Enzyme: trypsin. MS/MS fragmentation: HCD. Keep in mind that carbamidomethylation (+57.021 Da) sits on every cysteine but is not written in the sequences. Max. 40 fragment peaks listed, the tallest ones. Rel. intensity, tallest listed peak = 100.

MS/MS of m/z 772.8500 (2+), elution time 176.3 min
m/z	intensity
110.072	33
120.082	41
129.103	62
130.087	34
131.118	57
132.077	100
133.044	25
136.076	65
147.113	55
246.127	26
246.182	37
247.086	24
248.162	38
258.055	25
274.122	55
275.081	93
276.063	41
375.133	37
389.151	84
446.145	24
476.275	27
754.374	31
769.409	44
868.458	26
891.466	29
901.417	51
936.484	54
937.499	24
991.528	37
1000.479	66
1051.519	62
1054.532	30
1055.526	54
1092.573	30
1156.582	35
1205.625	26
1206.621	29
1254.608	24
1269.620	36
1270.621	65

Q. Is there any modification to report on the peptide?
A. Yes, namely oxidation on M7.

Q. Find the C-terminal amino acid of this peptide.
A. K, lysine.

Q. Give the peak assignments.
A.
120.082 imm. F
129.103 y1-H2O+
130.087 y1-NH3+
133.044 imm. C(cam)
147.113 y1+
247.086 a2+
248.162 y2+
258.055 b2-NH3+
275.081 b2+
446.145 b4+
476.275 y4+
754.374 y6+
901.417 y7+
936.484 y8-CH4SO+
1000.479 y8+
1092.573 y10-CH4SO+
1156.582 y10+
1206.621 y11-CH4SO+
1270.621 y11+

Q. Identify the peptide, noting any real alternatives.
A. NCNGVVM(+15.99)MFDITK (probable, 90%); else NCNGVVMM(+15.99)FDITK (unlikely, 10%)
The site of the modification is ambiguous.